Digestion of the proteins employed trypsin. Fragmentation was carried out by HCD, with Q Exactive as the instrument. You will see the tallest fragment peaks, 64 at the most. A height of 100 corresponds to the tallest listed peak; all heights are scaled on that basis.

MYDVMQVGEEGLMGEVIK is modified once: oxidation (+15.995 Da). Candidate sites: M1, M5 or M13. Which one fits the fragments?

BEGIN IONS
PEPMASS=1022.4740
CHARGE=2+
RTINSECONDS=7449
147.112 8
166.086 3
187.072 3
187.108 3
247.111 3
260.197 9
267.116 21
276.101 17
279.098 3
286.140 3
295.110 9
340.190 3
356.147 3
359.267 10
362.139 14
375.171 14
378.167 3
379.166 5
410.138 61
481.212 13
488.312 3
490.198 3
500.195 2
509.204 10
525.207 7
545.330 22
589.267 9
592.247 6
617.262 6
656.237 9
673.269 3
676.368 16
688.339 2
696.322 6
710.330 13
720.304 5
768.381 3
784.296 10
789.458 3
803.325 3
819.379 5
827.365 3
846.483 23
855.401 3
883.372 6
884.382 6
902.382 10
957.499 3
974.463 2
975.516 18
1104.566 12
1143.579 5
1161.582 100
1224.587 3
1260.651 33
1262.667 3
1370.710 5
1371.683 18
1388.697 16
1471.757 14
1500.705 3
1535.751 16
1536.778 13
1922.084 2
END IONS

Modified at M5: MYDVM[Oxidation]QVGEEGLMGEVIK. b3 at 410.138, b4 at 509.204 and y14 at 1535.751 will fit M5 but will not fit M1. On the basis of y8 at 846.483, y11 at 1161.582 and y12 at 1260.651, the site that fits is M5, not M13.

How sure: 99%
Annotation:
147.11,y1
260.20,y2
359.27,y3
488.31,y4
545.33,y5
676.37,y6
789.46,y7
846.48,y8
975.52,y9
1104.57,y10
1161.58,y11
1260.65,y12
1388.70,y13
1535.75,y14
768.38,y14++
295.11,b2
410.14,b3
509.20,b4
656.24,b5
784.30,b6
883.37,b7
957.50,y9-H2O
1143.58,y11-H2O
1370.71,y13-H2O
1371.68,y13-NH3
1471.76,y14-CH4SO
592.25,b5-CH4SO
720.30,b6-CH4SO
267.12,a2
481.21,a4
187.07,int GE
247.11,int VM[Oxidation]
276.10,int M[Oxidation]Q
279.10,int YD
286.14,int VGE
362.14,int DVM[Oxidation]
375.17,int VM[Oxidation]Q
378.17,int YDV
490.20,int DVM[Oxidation]Q
884.38,b7 13C